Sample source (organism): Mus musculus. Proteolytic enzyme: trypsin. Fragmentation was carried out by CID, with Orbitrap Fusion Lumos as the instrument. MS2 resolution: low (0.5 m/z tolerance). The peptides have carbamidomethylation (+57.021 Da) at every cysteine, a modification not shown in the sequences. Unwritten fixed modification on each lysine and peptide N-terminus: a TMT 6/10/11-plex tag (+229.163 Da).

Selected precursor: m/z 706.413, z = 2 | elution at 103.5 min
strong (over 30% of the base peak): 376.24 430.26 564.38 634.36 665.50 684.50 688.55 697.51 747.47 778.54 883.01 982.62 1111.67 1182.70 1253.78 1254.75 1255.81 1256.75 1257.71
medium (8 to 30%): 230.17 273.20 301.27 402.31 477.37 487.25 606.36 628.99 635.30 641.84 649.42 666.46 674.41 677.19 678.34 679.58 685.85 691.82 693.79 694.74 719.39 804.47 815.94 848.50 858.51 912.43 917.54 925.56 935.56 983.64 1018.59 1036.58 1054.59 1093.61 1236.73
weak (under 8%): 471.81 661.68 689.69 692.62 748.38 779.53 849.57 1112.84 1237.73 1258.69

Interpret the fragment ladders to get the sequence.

The neutral mass calculated from the precursor m/z 706.413 and charge 2+ is 1410.811 Da.

The y-ion series, read from the C-terminus, with a start of 19.018 (water plus a proton):
y1 376.24: +357.22 = K(+229.16)
y2 477.37: +101.13 = T
y3 564.38: +87.01 = S
y4 665.50: +101.12 = T
y5 778.54: +113.04 = L/I
y6 925.56: +147.02 = F
y7 982.62: +57.06 = G
y8 1111.67: +129.05 = E
From the last y ion to the intact peptide (MH+): 300.15 = A with the terminal +229.16

b fragments, read from the N-terminus, starting with one proton (1.007):
b1 301.27: +300.26 = A with the terminal +229.16
b2 430.26: +128.99 = E
b3 487.25: +56.99 = G
b4 634.36: +147.11 = F
b5 747.47: +113.11 = L/I
b6 848.50: +101.03 = T
b7 935.56: +87.06 = S
b8 1036.58: +101.02 = T
Remaining mass between the last b ion and MH+ - H2O: 357.23 = K(+229.16)

So the match is AEGFITSTK, and its mass works out to 1410.812 Da. The masses do not tell L from I, so that choice is not read from the ladders.

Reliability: 99%
Annotated peaks:
376.24 y1
477.37 y2
564.38 y3
665.50 y4
778.54 y5
925.56 y6
982.62 y7
1111.67 y8
301.27 b1
430.26 b2
487.25 b3
634.36 b4
747.47 b5
848.50 b6
935.56 b7
1036.58 b8
1093.61 y8-H2O
917.54 b7-H2O
1018.59 b8-H2O
273.20 a1
402.31 a2
606.36 a4
697.51 prec-H2O^2+
635.30 b4 isotope
666.46 y4 isotope
748.38 b5 isotope
779.53 y5 isotope
849.57 b6 isotope
983.64 y7 isotope
1112.84 y8 isotope